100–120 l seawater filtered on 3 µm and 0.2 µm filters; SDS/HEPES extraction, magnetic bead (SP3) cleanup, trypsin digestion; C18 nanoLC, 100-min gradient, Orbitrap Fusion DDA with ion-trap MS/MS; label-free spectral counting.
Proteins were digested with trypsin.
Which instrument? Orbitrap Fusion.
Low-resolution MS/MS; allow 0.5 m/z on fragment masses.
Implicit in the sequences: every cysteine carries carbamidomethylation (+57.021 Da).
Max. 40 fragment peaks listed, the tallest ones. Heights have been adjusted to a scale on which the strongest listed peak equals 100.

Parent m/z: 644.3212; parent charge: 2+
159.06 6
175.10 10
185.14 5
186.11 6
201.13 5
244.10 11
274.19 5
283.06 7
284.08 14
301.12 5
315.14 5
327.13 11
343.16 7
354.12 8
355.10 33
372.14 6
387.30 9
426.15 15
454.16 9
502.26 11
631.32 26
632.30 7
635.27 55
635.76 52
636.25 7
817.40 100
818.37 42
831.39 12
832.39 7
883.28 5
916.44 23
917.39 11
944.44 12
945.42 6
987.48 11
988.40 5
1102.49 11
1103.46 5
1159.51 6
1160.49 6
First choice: QGDAVWEDIVR
How sure: confident
Mods: none; Matched intensity: 73%; Backbone bonds with an ion: 10 of 10; Order not shown by the fragments: none
Peak identities:
  159.06 W immonium
  175.10 y1
  186.11 b2
  274.19 y2
  283.06 b3-H2O
  284.08 b3-NH3
  301.12 b3
  354.12 b4-H2O
  355.10 b4-NH3
  372.14 b4
  387.30 y3
  454.16 b5-NH3
  502.26 y4
  631.32 y5
  632.30 y5 iso1
  635.27 precursor-H2O 2+
  817.40 y6
  818.37 y6 iso1
  883.28 b8-H2O
  916.44 y7
  917.39 y7 iso1
  987.48 y8
  988.40 y8 iso1
  1102.49 y9
  1103.46 y9 iso1
  1159.51 y10